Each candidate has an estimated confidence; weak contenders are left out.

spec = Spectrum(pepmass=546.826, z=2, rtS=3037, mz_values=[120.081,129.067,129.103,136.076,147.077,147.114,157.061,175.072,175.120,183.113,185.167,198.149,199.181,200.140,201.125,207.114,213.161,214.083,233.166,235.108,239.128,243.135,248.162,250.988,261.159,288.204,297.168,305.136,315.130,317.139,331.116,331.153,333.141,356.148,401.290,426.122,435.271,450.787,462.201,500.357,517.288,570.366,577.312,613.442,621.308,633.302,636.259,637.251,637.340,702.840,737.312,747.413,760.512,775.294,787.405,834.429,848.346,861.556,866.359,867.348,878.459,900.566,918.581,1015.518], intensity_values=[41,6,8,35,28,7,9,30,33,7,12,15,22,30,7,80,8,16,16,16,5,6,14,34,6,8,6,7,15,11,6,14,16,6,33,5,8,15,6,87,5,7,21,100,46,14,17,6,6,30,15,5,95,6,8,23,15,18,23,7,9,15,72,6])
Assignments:
m/z 175.120: y1
m/z 288.204: y2
m/z 401.290: y3
m/z 500.357: y4
m/z 613.442: y5
m/z 760.512: y6
m/z 861.556: y7
m/z 918.581: y8
m/z 175.072: b2
m/z 333.141: b4
m/z 900.566: y8-18
m/z 450.787: y8-18(2+)
m/z 157.061: b2-18
m/z 214.083: b3-18
m/z 315.130: b4-18
m/z 462.201: b5-18
m/z 147.077: a2
m/z 185.167: IV-28 internal
m/z 213.161: IV internal
m/z 233.166: FI-28 internal
m/z 261.159: FI internal
m/z 120.081: immonium F
ID: SSGTFIVLIR
Estimated probability: 0.99
Next best: none found
Molecular formula: C50H85N13O14
Theoretical neutral mass: 1091.6339 Da
Matched intensity: 52%
Backbone bonds with an ion: 8 of 9
Source protein: E3 ubiquitin-protein ligase RNF13 (RNF13, O43567)
Measured neutral mass: 1091.637 Da
Stretches of unproven order: none

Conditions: Taxon: Homo sapiens. Fragmentation mode: HCD.